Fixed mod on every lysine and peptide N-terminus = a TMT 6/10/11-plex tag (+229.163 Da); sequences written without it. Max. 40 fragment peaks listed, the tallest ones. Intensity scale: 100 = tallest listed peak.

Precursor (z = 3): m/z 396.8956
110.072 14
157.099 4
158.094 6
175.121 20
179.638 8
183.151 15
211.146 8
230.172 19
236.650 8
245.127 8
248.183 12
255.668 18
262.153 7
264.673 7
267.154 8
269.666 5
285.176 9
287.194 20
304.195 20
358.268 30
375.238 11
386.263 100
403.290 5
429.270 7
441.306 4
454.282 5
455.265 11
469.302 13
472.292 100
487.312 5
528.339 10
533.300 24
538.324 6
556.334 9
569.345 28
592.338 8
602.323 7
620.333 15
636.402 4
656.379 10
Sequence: GVM[+15.9949]SPPLSR
Certainty: 0.99
Other possibilities: none
Calculated monoisotopic mass: 1187.6535 Da; Error: +9.6 ppm; Intensity explained: 78%; Neutral mass: 1187.665 Da; Peptide ends: one end was not made by the enzyme; Stretches of unproven order: none
Fragment matches: [(158.094, "y1-NH3"), (175.121, "y1"), (183.151, "internal PL-CO"), (211.146, "internal PL"), (230.172, "cleaved tag"), (236.650, "y4++"), (245.127, "y2-NH3"), (262.153, "y2"), (285.176, "y5++"), (287.194, "b1"), (358.268, "a2"), (375.238, "y3"), (386.263, "b2"), (454.282, "y4-H2O"), (455.265, "y4-NH3"), (469.302, "b3-CH4SO"), (472.292, "y4"), (533.300, "b3"), (556.334, "b4-CH4SO"), (569.345, "y5"), (592.338, "a4"), (602.323, "b4-H2O"), (620.333, "b4"), (656.379, "y6")]

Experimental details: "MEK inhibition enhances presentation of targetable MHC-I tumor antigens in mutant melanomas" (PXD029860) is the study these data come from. The origin of the sample is Homo sapiens. Conditions of this sample: strain: SK-MEL-28; material: melanoma cells. Protein digestion was performed with trypsin. The spectra come from Orbitrap Exploris 480, and fragmentation was by HCD.